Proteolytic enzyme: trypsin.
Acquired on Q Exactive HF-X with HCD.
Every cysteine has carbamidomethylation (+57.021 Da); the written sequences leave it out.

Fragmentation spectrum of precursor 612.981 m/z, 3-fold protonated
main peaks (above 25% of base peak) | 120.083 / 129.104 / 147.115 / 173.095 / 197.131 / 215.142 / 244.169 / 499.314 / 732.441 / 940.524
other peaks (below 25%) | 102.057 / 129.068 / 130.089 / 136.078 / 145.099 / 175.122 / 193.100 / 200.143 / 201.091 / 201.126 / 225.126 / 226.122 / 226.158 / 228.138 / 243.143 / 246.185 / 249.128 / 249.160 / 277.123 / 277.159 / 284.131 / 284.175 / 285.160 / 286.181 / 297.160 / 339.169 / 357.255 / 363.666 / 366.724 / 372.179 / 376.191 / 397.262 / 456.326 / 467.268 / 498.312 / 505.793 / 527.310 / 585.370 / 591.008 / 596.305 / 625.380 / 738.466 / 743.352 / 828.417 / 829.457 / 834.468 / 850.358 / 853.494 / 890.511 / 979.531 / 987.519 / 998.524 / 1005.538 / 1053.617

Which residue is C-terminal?
K, that is, lysine.

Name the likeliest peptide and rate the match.
* EINKM(ox)EADGTFEVLPK (secure, 99%)

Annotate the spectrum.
{"y2": 244.17, "a2": 215.14, "Imm-F": 120.08, "y1-H2O": 129.10, "y6": 732.44, "y1": 147.12, "y5": 585.37, "y3": 357.26, "IN-CO internal": 200.14, "a1": 102.06, "b6-H2O": 743.35, "y4": 456.33, "y9": 1005.54, "FEV internal": 376.19, "y2-H2O": 226.16, "FE internal": 277.12, "y8": 890.51, "y1-NH3": 130.09, "b4-H2O": 467.27, "IN internal": 228.14, "b6-H2O++": 372.18, "b2-H2O": 225.13, "b4++": 243.14, "y6++": 366.72, "TF internal": 249.13, "EA internal": 201.09, "b3-H2O": 339.17}
Probable second peptide in the scan: TALSDIEVIHK, 2+, precursor 613.35. Ions: b2 173.10, y2 284.18, b3 286.18, y3 397.26, y5 625.38, y6 738.47, y7 853.49, y8 940.52